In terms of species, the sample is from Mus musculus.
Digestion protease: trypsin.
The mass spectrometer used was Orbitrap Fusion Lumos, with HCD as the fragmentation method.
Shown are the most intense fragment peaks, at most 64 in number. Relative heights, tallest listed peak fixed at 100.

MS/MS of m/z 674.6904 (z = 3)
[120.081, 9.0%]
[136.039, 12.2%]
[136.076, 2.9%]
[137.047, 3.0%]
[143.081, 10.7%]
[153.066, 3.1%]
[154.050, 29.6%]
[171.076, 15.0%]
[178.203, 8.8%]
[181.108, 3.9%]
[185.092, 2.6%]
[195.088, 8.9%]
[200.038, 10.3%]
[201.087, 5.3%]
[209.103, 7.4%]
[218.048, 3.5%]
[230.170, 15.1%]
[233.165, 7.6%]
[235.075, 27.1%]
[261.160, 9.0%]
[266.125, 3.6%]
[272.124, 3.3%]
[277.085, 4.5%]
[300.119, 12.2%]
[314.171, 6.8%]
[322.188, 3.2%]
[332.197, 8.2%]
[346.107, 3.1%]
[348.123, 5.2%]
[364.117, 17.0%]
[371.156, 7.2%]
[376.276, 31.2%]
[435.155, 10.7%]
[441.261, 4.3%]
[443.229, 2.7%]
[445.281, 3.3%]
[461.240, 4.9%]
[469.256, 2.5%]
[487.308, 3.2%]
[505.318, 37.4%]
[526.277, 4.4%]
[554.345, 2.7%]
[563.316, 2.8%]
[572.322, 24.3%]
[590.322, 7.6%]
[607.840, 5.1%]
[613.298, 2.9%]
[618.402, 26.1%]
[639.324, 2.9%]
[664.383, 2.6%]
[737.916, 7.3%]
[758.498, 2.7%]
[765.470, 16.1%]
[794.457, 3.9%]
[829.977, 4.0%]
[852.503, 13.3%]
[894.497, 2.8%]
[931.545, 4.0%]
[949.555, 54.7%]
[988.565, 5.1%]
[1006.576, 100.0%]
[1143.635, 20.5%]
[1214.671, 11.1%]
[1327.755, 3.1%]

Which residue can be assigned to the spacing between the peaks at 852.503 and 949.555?
Gap of 97.052 observed, consistent with residue mass 97.053 for proline (P).

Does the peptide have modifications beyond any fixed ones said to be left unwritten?
Yes. Reportable: oxidation on M2 and a TMT 6/10/11-plex tag on K16.

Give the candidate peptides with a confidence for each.
SM(ox)EAIFLAHGPSFIEK(tmt)
P(correct): 99%

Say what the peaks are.
1006.58  y7
949.56  y6
505.32  y2
376.28  y1
235.08  b2
618.40  y3
572.32  y8^2+
1143.64  y8
364.12  b3
765.47  y4
230.17  intact tag
171.08  b2-64
852.50  y5
300.12  b3-64
1214.67  y9
435.16  b4
120.08  immonium F
261.16  IF internal
195.09  HG internal
332.20  AIF internal
233.17  IF-28 internal
209.10  AH internal
737.92  y11^2+
371.16  b4-64
314.17  EAI internal
201.09  EA internal
348.12  M(ox)EA internal
607.84  y9^2+
988.57  y7-18
461.24  EAIF internal
277.09  M(ox)E internal
931.55  y6-18
829.98  y13^2+
181.11  AH-28 internal
794.46  y12^2+
266.13  AHG internal
445.28  AIFL internal
322.19  LAH internal
487.31  y2-18
346.11  b3-18
1327.76  y10
894.50  y14^2+
563.32  y8-18^2+
664.38  y10^2+
185.09  PS internal
469.26  FLAH internal